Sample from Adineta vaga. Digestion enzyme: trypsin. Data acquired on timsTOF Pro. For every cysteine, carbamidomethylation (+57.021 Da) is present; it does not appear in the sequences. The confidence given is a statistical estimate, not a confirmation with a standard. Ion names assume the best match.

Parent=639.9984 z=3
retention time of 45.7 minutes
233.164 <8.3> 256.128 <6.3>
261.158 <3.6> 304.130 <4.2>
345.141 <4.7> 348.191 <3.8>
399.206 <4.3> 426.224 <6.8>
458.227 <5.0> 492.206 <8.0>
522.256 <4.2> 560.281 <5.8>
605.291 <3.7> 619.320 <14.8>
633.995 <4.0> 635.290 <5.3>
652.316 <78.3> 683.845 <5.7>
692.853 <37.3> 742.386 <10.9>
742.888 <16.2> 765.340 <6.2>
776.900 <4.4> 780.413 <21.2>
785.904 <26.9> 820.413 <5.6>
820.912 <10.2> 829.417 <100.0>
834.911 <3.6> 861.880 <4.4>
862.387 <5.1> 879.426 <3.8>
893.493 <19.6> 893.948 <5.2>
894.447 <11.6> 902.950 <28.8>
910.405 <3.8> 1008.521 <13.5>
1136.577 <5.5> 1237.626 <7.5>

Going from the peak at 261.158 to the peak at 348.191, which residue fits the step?
Subtraction gives 87.033, which matches the residue mass of serine (S) (87.032).

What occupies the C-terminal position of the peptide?
R, arginine.

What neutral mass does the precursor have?
The expression (m/z − 1.00728) × 3 evaluates to 1916.973 Da.

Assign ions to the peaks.
233.16,a2
261.16,b2
345.14,TQD internal
348.19,b3
426.22,y3
458.23,TQDL internal
492.21,FTQD internal
560.28,y9-NH3 2+
619.32,y10 2+
634.00,prec-H2O 3+
635.29,y5-NH3
652.32,y5
683.85,y11-H2O 2+
692.85,y11 2+
742.39,y12 2+
742.89,y12 2+ isotope
776.90,y13-H2O 2+
780.41,y6
785.90,y13 2+
820.41,y14-H2O 2+
820.91,y14-NH3 2+
829.42,y14 2+
893.49,y7
893.95,y15-H2O 2+
894.45,y15-NH3 2+
902.95,y15 2+
1008.52,y8
1136.58,y9
1237.63,y10

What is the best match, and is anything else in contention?
IFSSVFTQDLKPENHR (prob. 99%)

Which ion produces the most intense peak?
The m/z 829.417 peak is y14 2+, meaning the last 14 residues (SSVFTQDLKPENHR), charge 2+.

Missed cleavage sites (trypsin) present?
There are none.